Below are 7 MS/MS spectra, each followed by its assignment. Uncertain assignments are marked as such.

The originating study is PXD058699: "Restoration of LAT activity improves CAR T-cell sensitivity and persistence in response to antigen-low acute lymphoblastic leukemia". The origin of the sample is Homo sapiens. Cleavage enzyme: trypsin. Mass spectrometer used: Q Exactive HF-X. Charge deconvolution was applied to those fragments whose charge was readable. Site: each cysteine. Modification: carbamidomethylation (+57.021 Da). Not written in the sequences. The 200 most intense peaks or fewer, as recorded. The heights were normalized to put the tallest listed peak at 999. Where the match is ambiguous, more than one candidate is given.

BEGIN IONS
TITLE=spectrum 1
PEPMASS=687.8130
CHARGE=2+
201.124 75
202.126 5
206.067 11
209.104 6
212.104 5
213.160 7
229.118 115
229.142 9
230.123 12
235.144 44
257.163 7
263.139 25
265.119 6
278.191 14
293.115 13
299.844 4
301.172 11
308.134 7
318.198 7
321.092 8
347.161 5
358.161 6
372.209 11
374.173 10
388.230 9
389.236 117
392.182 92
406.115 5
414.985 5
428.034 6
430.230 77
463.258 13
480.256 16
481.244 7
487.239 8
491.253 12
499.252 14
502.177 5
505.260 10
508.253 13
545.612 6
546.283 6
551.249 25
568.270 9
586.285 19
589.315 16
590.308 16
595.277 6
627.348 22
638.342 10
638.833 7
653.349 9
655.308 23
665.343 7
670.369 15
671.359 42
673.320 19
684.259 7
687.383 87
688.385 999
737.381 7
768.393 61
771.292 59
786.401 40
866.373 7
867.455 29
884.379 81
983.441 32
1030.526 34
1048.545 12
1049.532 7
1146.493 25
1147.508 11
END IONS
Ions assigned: 430.230 (y4) | 684.259 (y6) | 771.292 (y7) | 884.379 (y8) | 983.441 (y9) | 229.118 (b2) | 392.182 (b3) | 491.253 (b4) | 499.252 (y5-98) | 586.285 (y6-98) | 673.320 (y7-98) | 786.401 (y8-98) | 866.373 (y8-18) | 374.173 (b3-18) | 201.124 (a2) | 463.258 (a4) | 213.160 (internal-VL) | 235.144 (internal-YV-28) | 263.139 (internal-YV) | 265.119 (internal-EY-28) | 293.115 (internal-EY) | 202.126 (a2 13C) | 230.123 (b2 13C)
Leading candidate: VEYVLSSS[Phospho]PADK (high); alternatively VEYVLSS[Phospho]SPADK (very low)
Mods: phosphorylation on S8; Share of listed intensity explained: 30%; Stretches of unproven order: V1-E2, S7-S8, P9-K12

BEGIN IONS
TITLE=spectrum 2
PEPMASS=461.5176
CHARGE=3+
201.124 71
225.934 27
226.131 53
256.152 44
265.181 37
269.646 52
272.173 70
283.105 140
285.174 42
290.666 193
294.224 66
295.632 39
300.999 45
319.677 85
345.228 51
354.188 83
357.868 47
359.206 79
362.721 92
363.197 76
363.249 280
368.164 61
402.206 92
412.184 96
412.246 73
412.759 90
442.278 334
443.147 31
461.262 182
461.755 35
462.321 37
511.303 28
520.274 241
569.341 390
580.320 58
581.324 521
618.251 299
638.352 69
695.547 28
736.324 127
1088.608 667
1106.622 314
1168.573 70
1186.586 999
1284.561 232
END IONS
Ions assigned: 272.173 (y2) | 359.206 (y3) | 569.341 (y5) | 285.174 (y5(2+)) | 638.352 (y6-98) | 226.131 (b2-98)
Leading candidate: S[Phospho]RS[Phospho]RS[Phospho]PLSPR (high)
Mods: phosphorylation on S1, phosphorylation on S3 and phosphorylation on S5; Share of listed intensity explained: 10%; Stretches of unproven order: S1-S5, P6-L7, P9-R10

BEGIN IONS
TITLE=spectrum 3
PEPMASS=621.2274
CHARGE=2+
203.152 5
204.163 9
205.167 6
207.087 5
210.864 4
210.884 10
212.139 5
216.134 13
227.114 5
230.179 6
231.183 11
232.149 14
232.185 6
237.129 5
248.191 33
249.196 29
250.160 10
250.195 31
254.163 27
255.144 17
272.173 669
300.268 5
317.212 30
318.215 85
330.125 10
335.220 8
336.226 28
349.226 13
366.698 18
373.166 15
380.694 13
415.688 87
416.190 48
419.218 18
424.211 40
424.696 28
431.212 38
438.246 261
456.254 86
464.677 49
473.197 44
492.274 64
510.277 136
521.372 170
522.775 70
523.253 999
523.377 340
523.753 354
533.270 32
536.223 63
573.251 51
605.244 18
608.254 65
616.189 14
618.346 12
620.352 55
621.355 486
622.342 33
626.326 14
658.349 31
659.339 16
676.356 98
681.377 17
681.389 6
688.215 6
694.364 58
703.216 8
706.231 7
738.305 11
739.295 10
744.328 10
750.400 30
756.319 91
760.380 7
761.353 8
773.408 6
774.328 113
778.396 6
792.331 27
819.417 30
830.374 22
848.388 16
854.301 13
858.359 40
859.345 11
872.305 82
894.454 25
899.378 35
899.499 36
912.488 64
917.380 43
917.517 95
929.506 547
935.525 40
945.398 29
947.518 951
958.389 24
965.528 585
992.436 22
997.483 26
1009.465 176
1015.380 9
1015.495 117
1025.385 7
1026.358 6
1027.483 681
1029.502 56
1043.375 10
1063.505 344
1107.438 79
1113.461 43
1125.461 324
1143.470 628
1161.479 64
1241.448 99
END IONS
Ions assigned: 272.173 (y2) | 536.223 (y4) | 703.216 (y5) | 216.134 (b2) | 706.231 (b5) | 254.163 (y2-18) | 255.144 (y2-17) | 438.246 (y4-98) | 605.244 (y5-98) | 761.353 (y6-98) | 464.677 (y7-98(2+)) | 1015.380 (y8-98) | 608.254 (b5-98) | 688.215 (b5-18) | 872.305 (b7-98) | 1241.448 (precursor)
Leading candidate: KSS[Phospho]RS[Phospho]PS[Phospho]PR (low); alternatively KS[Phospho]SRS[Phospho]PS[Phospho]PR (very low)

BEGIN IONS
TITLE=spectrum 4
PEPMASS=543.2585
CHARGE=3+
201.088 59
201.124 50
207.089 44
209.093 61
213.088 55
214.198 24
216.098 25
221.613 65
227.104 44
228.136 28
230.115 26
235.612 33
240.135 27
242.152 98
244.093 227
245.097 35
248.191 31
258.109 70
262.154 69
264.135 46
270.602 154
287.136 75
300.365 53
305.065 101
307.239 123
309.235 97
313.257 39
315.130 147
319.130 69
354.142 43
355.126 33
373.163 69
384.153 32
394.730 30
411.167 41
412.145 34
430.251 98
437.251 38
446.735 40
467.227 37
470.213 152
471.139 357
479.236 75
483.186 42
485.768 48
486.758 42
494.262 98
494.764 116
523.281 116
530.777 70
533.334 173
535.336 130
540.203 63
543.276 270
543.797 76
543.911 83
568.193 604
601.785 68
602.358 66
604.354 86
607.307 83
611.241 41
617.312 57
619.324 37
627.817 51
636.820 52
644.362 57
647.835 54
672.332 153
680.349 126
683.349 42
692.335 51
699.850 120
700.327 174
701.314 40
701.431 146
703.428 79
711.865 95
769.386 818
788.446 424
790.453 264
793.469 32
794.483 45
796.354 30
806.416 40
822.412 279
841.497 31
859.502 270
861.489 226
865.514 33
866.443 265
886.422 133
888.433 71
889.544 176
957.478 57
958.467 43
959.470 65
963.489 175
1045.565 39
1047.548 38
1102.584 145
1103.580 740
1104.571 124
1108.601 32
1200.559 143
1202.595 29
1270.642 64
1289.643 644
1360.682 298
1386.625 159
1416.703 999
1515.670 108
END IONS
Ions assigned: none
Leading candidate: no confident match

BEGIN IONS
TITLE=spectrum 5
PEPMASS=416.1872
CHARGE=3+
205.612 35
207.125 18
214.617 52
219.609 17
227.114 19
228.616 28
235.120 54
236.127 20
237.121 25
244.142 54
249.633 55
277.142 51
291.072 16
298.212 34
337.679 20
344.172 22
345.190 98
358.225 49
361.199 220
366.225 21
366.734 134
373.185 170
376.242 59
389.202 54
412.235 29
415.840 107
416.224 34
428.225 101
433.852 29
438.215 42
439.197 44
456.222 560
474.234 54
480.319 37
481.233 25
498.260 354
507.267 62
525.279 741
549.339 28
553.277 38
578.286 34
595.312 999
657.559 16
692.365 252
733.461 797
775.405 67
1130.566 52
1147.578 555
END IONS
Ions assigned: 361.199 (y2) | 498.260 (y3) | 249.633 (y3(2+)) | 595.312 (y4) | 692.365 (y5) | 244.142 (b2) | 373.185 (b3) | 344.172 (y2-17) | 481.233 (y3-17) | 578.286 (y4-17) | 775.405 (y6-98) | 227.114 (b2-17) | 456.222 (b4-98) | 228.616 (b4-98(2+)) | 553.277 (b5-98) | 277.142 (b5-98(2+)) | 345.190 (a3) | 207.125 (internal-PH-28) | 235.120 (internal-PH)
Leading candidate: RSET[Phospho]PPHWR via the M+1 peak (high)
Mods: phosphorylation on T4; Share of listed intensity explained: 49%; Stretches of unproven order: R1-S2, W8-R9

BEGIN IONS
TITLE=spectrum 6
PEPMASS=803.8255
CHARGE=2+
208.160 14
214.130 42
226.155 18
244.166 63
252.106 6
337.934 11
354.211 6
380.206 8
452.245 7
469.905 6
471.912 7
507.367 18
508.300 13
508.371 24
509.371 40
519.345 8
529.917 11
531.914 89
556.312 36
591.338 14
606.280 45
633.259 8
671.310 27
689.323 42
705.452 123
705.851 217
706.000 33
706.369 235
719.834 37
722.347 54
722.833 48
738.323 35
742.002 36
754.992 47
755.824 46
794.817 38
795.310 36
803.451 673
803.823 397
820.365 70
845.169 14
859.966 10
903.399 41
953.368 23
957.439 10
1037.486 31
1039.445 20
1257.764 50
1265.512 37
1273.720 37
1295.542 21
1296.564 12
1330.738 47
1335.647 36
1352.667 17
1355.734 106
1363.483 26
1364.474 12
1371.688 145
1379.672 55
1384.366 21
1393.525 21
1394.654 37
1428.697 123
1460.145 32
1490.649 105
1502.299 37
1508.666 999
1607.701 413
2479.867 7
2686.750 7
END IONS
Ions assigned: 244.166 (y2) | 556.312 (y5) | 820.365 (y7) | 1393.525 (y11) | 214.130 (b2) | 606.280 (b5) | 1363.483 (b11) | 226.155 (y2-18) | 903.399 (y8-98) | 1295.542 (y11-98) | 380.206 (b4-98) | 508.300 (b5-98) | 689.323 (b6-98) | 953.368 (b8-98) | 1265.512 (b11-98) | 633.259 (b11-98(2+)) | 794.817 (precursor-18(2+)) | 803.823 (precursor(2+))
Leading candidate: GRPS[Phospho]KT[Phospho]PS[Phospho]PSQPK (moderate)

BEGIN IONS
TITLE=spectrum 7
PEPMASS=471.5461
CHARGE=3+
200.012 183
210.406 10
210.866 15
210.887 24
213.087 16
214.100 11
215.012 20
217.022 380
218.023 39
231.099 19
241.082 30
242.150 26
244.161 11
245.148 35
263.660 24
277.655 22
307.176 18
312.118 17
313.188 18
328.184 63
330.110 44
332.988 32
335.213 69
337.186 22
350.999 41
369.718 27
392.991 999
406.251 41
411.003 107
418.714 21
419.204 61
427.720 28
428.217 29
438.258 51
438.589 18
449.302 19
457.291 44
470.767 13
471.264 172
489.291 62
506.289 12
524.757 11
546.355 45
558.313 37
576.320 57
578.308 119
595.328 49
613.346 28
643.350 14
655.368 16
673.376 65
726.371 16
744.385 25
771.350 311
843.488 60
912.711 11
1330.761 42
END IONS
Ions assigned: none
Leading candidate: no peptide assigned